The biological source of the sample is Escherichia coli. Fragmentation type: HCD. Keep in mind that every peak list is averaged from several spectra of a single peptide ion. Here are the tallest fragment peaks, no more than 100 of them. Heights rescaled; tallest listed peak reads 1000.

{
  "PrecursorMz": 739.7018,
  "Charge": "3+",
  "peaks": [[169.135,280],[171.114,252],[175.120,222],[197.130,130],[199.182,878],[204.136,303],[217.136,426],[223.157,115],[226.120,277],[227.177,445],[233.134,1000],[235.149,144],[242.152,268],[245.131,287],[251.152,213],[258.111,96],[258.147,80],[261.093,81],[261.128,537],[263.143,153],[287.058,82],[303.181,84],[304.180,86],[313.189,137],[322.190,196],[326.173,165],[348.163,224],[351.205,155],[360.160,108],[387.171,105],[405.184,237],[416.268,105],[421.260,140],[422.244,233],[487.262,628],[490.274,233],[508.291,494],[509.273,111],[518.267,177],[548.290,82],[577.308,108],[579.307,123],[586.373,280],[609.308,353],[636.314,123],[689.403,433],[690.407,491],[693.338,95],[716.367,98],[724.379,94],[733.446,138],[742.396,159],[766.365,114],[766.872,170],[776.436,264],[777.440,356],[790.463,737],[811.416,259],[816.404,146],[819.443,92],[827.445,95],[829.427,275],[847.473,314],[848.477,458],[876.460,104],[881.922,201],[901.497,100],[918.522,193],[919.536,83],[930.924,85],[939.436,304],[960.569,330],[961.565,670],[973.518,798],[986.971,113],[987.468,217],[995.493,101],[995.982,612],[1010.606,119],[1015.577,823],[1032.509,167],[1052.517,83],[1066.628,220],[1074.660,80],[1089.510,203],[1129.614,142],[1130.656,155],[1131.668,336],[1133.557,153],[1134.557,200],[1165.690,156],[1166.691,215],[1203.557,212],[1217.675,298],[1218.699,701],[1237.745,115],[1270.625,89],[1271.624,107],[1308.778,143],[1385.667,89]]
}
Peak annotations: 175.120 y1; 322.190 y2; 579.307 y4; 716.367 y5; 1032.509 y8; 1133.557 y9; 1270.625 y10; 1385.667 y11; 693.338 y11++; 766.872 y12++; 816.404 y13++; 881.922 y14++; 939.436 y15++; 995.982 y16++; 1052.517 y17++; 227.177 b2; 304.180 y2-H2O; 930.924 y15-NH3++; 986.971 y16-H2O++; 987.468 y16-NH3++; 811.416 b14-NH3++; 199.182 a2; 1134.557 y9 isotope; 1271.624 y10 isotope
Candidate peptides:
  IILDMVFN(+0.98)HTSTQHAWFR (99%)
Mods: deamidation on N8 | Chemical formula: C102H149N27O27S | Bonds covered: 14 of 17 | Source protein: Trehalose-6-phosphate hydrolase (treC, P28904) | Stretches of unproven order: S11-Q13, A15-W16